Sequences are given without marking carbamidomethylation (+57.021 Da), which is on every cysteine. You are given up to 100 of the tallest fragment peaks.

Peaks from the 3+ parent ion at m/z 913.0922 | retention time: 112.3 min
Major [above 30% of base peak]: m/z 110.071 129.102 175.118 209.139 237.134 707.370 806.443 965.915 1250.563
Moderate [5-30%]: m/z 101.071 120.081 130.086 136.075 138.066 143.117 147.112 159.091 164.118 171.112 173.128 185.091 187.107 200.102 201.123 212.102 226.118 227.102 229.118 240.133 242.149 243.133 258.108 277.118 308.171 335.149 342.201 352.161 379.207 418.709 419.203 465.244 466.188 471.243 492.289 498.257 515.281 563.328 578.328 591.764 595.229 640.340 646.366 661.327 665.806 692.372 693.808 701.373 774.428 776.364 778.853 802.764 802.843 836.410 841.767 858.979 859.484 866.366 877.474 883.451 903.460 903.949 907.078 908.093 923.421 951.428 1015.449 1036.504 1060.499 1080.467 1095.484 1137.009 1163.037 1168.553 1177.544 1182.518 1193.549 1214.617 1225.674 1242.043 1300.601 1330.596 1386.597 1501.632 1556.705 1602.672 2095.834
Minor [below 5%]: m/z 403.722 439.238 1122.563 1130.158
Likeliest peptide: HVDLLEVAQETDGFSGSDLKEMCR at M+1, probability 0.90
Elemental formula: C114H182N32O42S2; Share of listed intensity explained: 60%; Protein match: Outer mitochondrial transmembrane helix translocase (ATAD1, Q8NBU5); Residues: 281-304; Observed mass: 2736.255 Da (M+1 peak); Order taken from the database: H1-V2, G13-F14, G16-S17, L19-K20
What each peak is:
y1 175.118
y2 335.149
y3 466.188
y4 595.229
y6 836.410
y6++ 418.709
y7 951.428
y9 1095.484
y10 1182.518
y10++ 591.764
y12 1386.597
y12++ 693.808
y13 1501.632
y14 1602.672
y15++ 866.366
y17++ 965.915
y18++ 1015.449
y22++ 1250.563
b2 237.134
b3 352.161
b4 465.244
b5 578.328
b6 707.370
b7 806.443
b7++ 403.722
b8 877.474
b8++ 439.238
y22-NH3++ 1242.043
a2 209.139
precursor-NH3+++ 907.078
int. VA-CO 143.117
int. VA 171.112
int. AQ 200.102
int. DL-CO 201.123
int. DL 229.118
int. LE 243.133
int. QE 258.108
int. DLL 342.201
int. DLLE 471.243
imm Q 101.071
imm H 110.071
imm F 120.081

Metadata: The material is from Homo sapiens. Conditions of this sample: method: strong cation exchange fractionation; extract: strong cation exchange peptide fraction; fraction: SCX fraction X. Proteolysis: trypsin. Ions fragmented via HCD.